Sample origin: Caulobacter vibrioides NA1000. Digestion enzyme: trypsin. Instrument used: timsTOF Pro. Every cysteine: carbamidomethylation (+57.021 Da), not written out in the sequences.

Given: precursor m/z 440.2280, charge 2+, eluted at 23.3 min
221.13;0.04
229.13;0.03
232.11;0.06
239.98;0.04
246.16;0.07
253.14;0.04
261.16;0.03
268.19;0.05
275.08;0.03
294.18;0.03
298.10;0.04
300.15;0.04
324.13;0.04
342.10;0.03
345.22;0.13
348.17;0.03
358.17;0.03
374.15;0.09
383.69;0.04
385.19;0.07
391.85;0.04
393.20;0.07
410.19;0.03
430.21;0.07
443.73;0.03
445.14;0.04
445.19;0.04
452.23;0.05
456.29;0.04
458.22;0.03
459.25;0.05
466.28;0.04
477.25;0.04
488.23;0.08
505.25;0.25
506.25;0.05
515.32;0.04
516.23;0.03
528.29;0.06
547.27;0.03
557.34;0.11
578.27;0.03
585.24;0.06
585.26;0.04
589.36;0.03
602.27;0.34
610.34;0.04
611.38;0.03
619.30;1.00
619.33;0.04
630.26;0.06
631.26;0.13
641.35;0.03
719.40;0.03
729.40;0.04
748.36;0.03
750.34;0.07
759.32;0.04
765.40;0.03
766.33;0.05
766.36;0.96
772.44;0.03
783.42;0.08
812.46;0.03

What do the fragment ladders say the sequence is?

The precursor is at m/z 440.2280, its charge is 2+, and its neutral mass is 878.441 Da.

For the y series, read from the C-terminus and start from water plus a proton (19.018):
y2 246.16: +227.14 = possibly A + R, or L/I + N, or Q + V
y3 345.22: +99.06 = V
y4 505.25: +160.03 = C(+57.02)
y5 619.30: +114.05 = N
y6 766.36: +147.06 = F
The whole peptide (MH+) lies 113.09 above the last y ion, matching L/I

Combined: LFNCV[gap 227.14]. These steps give only the mass of each gap. Any L could be I.

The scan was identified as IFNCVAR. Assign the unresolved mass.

AR accounts for the 227.14 gap (calc. 227.138).
The whole peptide comes to 878.443 Da, against 878.441 measured.

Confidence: 99%
Annotated peaks:
y2-NH3 229.13
y2 246.16
b2 261.16
int. NC 275.08
y3 345.22
int. NCV 374.15
y6^2 383.69
int. NCVA 445.19
y4-NH3 488.23
y4 505.25
y5-NH3 602.27
y5 619.30
y6 766.36